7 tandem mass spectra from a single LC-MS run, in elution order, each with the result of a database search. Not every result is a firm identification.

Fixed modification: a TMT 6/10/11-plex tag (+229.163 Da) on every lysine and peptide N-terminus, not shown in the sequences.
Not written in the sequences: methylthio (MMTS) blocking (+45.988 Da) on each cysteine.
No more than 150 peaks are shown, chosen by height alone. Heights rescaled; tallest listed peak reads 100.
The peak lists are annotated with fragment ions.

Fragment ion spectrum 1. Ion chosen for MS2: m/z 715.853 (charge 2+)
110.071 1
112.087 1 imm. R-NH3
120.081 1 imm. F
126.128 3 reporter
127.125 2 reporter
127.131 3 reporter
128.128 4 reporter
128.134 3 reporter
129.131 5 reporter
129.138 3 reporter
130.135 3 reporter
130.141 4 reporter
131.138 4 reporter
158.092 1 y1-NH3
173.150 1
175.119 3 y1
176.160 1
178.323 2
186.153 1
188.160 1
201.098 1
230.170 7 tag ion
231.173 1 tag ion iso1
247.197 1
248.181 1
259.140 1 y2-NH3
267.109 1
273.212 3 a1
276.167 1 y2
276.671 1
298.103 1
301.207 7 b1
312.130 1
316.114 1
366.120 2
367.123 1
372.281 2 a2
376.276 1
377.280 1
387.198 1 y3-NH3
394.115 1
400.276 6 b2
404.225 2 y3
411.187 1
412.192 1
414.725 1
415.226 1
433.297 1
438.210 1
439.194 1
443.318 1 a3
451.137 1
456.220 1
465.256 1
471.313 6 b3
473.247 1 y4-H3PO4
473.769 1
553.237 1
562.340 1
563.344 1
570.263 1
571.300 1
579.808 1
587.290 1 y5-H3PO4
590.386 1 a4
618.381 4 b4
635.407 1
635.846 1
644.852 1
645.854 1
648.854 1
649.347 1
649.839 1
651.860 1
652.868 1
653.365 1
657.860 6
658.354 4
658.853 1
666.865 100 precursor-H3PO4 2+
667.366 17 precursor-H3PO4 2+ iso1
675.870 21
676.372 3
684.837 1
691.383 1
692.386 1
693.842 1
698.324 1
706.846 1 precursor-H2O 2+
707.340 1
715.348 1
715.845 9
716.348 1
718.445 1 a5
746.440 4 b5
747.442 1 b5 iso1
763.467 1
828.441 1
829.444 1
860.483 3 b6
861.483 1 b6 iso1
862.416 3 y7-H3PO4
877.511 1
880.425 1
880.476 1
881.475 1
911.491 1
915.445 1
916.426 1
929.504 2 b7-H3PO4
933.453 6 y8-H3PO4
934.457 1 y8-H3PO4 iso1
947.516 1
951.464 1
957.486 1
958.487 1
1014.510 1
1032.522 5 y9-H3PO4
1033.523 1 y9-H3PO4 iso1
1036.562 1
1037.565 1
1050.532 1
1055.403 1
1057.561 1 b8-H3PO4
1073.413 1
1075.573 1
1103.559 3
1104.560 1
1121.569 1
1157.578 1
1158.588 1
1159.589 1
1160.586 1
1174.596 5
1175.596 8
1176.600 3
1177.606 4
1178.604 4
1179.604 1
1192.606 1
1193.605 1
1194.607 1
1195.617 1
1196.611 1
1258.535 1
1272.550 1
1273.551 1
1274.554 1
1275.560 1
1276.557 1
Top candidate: AVAFQNS[+79.9663]QTR (almost certain)
Precursor neutral mass: 1429.691 Da

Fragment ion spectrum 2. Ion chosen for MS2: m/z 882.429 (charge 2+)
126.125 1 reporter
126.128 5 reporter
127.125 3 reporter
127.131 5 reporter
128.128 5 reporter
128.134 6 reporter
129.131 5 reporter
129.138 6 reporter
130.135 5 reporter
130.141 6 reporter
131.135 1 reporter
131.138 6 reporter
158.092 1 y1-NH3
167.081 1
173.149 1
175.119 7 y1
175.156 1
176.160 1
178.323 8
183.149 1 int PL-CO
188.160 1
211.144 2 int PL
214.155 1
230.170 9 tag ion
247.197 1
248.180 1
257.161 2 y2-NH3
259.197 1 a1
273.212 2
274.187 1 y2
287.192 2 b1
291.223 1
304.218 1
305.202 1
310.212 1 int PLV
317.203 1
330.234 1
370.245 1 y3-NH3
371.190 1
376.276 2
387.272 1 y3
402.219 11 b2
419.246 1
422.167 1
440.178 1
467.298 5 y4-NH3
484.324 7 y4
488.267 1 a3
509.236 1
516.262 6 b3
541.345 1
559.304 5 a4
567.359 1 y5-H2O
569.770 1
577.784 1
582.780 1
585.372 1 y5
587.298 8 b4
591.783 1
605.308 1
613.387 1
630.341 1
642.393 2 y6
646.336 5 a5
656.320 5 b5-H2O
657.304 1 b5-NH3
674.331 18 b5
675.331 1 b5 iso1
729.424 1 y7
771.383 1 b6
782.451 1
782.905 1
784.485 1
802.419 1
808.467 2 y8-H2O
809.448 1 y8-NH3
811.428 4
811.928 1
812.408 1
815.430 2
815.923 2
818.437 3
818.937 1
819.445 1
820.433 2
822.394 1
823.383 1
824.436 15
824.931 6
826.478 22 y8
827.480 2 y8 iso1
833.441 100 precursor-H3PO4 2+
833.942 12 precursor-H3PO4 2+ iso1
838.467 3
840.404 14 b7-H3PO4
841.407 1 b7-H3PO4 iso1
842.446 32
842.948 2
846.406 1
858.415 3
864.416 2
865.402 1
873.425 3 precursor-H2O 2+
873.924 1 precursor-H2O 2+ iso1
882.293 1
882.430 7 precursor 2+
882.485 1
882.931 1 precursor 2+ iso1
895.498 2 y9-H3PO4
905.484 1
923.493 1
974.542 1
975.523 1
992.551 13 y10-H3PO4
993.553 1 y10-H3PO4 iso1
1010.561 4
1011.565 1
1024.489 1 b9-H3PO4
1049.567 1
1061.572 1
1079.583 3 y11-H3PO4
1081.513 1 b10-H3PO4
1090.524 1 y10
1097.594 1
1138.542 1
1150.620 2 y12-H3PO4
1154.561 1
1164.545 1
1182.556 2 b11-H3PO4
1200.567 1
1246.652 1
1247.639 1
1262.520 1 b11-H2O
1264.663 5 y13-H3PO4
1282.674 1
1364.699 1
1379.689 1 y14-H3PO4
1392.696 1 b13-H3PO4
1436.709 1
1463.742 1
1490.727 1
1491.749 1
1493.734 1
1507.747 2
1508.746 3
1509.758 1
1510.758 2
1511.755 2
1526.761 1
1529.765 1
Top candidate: GDNASPS[+79.9663]PSGTPLVR (highly likely)
Precursor neutral mass: 1762.843 Da

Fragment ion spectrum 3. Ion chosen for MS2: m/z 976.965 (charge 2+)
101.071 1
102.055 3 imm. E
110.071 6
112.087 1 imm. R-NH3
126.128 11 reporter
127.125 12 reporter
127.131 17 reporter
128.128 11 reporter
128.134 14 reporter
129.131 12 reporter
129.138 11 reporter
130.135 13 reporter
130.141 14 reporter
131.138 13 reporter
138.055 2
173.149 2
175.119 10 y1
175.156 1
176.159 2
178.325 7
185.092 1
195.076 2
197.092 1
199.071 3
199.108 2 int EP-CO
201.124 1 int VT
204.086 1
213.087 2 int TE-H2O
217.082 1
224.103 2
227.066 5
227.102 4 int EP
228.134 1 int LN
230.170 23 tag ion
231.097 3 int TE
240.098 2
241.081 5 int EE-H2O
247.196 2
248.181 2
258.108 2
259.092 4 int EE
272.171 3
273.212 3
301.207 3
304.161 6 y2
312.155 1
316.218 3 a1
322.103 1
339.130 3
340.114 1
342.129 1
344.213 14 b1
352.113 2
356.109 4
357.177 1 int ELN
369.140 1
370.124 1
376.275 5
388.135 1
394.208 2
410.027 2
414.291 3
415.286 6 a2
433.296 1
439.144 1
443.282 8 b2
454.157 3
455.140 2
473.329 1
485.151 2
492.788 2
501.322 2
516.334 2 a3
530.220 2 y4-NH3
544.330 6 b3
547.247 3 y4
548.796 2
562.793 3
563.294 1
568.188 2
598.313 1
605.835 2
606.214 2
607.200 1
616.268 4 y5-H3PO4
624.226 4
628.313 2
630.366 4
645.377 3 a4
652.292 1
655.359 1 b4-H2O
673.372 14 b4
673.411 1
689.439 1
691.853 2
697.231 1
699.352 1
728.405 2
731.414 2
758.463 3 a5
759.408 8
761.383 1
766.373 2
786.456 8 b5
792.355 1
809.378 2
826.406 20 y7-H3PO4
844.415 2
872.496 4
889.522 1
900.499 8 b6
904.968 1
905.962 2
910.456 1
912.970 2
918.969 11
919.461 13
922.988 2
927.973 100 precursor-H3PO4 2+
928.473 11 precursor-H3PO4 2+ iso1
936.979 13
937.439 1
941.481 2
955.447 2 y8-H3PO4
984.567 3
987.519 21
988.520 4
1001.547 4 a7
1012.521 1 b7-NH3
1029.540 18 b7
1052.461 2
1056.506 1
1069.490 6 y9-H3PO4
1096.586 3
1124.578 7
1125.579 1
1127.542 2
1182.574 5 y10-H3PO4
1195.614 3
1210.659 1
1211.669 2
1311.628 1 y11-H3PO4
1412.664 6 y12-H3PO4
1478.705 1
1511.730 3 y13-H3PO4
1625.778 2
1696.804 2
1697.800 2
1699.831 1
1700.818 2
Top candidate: NVTELNEPLS[+79.9663]NEER (almost certain)
Precursor neutral mass: 1951.915 Da

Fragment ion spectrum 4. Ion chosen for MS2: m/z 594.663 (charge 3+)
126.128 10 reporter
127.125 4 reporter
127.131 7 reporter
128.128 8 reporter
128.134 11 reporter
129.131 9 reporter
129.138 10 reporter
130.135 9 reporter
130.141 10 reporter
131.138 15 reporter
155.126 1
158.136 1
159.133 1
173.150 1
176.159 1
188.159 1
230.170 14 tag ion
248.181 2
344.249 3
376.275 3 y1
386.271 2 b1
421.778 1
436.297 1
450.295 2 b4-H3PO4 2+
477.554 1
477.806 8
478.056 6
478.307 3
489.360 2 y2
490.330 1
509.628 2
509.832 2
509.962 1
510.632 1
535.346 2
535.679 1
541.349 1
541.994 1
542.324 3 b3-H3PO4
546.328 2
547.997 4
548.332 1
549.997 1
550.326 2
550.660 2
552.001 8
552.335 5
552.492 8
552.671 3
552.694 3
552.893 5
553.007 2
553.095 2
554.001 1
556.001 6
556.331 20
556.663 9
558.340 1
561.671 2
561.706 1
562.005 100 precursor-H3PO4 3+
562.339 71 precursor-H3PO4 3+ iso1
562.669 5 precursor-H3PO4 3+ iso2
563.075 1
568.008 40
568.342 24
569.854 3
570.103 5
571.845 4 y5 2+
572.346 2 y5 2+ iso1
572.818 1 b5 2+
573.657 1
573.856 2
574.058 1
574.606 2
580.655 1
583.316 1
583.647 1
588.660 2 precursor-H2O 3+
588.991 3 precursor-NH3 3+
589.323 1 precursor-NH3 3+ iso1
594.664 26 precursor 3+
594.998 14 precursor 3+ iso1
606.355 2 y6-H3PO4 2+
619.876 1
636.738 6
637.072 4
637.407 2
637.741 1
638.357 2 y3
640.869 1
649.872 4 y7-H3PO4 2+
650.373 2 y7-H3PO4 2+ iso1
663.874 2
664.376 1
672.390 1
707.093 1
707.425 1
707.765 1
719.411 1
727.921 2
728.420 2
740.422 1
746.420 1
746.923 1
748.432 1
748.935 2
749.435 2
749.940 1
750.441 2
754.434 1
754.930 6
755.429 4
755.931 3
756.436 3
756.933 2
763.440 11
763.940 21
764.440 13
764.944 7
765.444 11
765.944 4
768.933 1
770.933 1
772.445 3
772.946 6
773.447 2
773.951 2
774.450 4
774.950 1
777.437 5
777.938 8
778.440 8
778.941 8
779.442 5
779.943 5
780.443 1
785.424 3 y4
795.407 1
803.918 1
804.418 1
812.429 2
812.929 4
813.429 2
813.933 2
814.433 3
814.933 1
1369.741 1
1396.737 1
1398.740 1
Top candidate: RSS[+79.9663]KFCLK (highly likely); RS[+79.9663]SKFCLK (less likely)
Precursor neutral mass: 1780.967 Da

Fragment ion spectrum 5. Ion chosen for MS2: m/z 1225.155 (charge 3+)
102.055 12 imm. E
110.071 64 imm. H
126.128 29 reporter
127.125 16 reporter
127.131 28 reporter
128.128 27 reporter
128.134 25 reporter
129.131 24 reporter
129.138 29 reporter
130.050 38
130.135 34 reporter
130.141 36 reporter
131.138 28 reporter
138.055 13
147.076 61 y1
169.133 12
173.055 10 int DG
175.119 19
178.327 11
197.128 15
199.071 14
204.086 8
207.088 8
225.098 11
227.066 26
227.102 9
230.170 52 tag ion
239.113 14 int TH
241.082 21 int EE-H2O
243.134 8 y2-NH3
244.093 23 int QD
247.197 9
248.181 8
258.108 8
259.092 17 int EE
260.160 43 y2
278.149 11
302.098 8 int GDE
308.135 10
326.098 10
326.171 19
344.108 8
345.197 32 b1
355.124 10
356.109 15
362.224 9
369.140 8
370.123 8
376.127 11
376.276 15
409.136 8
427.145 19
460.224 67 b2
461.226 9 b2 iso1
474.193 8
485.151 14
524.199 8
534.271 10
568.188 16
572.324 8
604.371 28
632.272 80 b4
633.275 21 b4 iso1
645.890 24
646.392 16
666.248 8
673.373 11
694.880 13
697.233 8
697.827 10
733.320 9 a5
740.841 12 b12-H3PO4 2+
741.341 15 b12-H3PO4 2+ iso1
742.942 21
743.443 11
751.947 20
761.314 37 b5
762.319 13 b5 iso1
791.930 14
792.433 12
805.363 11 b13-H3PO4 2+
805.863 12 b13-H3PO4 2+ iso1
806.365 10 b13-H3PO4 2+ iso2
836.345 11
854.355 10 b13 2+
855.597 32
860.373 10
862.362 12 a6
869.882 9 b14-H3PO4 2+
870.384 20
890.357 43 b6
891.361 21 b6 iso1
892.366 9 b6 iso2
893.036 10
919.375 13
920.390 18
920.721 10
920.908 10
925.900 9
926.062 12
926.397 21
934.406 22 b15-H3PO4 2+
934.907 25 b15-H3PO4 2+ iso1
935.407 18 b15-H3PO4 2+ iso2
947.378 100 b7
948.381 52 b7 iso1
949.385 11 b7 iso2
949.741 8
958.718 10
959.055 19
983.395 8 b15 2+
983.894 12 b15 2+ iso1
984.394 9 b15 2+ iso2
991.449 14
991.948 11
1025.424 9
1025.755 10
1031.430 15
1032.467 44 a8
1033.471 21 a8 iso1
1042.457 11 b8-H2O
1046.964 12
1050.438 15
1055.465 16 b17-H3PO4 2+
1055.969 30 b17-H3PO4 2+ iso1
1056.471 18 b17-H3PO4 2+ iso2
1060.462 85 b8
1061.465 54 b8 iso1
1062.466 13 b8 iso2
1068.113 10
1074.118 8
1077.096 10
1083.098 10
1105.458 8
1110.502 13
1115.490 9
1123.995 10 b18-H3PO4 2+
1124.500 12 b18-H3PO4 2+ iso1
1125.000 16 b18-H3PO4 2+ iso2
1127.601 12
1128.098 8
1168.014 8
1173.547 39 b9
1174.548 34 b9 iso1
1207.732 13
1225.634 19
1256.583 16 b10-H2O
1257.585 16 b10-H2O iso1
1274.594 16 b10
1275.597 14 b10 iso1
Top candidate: DDGDEEGLLTHS[+79.9663]EEELEHS[+79.9663]QDTDAEDGALQ (about even); DDGDEEGLLTHS[+79.9663]EEELEHSQDT[+79.9663]DAEDGALQ (less likely)
Precursor neutral mass: 3672.443 Da

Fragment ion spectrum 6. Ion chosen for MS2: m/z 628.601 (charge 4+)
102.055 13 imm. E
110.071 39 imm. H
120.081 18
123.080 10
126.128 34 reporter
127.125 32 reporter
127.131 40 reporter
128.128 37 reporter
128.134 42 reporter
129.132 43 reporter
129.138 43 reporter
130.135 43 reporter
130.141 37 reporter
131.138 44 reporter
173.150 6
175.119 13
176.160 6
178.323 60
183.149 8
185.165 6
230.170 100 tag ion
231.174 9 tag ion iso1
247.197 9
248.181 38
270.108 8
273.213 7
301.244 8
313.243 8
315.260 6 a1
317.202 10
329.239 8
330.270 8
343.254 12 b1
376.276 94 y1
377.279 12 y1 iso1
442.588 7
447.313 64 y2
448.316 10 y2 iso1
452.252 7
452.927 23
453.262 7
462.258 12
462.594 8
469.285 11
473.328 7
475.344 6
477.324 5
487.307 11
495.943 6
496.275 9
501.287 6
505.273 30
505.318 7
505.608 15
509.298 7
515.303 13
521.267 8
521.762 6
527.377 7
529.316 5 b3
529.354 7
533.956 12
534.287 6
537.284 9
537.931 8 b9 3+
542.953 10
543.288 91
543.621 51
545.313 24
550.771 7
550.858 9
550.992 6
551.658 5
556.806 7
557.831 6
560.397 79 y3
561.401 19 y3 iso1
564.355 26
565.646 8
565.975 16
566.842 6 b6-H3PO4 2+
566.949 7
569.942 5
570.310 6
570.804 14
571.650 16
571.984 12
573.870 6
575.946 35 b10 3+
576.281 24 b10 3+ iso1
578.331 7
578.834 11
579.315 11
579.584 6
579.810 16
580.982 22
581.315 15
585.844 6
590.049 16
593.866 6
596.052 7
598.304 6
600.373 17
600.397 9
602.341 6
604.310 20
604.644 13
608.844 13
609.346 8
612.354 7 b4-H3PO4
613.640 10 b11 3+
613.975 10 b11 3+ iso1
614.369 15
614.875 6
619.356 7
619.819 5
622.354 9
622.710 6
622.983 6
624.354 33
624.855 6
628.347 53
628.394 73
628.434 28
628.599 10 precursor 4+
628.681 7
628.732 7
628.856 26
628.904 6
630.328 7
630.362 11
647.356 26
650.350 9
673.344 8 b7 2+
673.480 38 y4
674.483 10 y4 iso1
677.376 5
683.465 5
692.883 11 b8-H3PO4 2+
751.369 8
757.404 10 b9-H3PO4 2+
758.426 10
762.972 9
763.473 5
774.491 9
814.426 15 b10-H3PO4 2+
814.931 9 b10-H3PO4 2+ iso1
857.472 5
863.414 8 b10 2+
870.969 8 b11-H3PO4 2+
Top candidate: LGET[+79.9663]YKDHENIIIAK (almost certain)
Precursor neutral mass: 2510.375 Da

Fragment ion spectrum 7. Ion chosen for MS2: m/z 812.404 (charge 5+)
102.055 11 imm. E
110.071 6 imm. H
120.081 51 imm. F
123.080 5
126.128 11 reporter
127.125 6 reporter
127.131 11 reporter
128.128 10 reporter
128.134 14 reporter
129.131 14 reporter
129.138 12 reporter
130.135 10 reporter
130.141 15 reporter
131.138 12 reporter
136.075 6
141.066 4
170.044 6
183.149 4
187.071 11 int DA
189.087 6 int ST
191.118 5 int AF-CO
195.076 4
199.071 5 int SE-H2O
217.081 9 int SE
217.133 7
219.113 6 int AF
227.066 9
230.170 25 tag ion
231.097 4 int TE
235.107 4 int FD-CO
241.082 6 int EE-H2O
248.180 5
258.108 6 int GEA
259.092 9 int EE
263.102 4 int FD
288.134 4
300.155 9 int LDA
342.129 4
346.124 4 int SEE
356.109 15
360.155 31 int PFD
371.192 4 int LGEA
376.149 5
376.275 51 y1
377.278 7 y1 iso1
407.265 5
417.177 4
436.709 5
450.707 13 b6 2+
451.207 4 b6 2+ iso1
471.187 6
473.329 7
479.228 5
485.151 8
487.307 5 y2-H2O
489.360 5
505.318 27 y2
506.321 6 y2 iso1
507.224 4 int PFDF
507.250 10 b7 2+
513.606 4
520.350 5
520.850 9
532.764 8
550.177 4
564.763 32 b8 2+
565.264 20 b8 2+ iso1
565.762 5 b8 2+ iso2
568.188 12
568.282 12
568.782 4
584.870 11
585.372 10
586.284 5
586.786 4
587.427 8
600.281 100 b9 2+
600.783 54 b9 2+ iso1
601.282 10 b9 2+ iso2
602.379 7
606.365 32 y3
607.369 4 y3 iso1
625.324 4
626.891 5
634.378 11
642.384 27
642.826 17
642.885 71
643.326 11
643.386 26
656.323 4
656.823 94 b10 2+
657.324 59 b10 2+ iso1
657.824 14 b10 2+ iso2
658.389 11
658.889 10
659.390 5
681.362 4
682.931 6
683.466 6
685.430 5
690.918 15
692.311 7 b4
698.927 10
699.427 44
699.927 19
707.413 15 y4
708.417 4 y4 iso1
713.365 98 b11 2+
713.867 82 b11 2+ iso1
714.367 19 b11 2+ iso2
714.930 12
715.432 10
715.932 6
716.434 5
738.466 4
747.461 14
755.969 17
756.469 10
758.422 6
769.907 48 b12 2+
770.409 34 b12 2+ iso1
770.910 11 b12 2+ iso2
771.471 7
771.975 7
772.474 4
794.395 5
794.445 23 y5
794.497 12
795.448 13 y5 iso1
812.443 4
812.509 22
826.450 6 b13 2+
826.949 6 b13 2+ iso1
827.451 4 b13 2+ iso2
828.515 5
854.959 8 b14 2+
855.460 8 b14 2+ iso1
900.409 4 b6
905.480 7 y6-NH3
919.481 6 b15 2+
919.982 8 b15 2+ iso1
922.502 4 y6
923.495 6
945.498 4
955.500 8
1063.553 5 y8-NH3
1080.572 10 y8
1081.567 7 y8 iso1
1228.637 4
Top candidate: AM[+15.9949]EDAHLDAILILGEAFASEEPFDFGTQSTTEK (almost certain)
Precursor neutral mass: 4056.984 Da

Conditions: Organism: Mus musculus. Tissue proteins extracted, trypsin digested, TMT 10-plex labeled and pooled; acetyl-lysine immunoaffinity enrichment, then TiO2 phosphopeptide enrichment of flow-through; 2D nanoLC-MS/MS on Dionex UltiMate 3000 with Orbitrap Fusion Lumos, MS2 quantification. Recorded for this sample: strain: C57BL/6J; material: quadriceps muscle; extract: TiO2 phosphopeptide enrichment (acetyl-lysine flow-through); sex: male; mixed groups: young, aged, aged + Corylin, pooled reference. Proteins were proteolysed with trypsin. Mass spectrometer used: Orbitrap Fusion Lumos.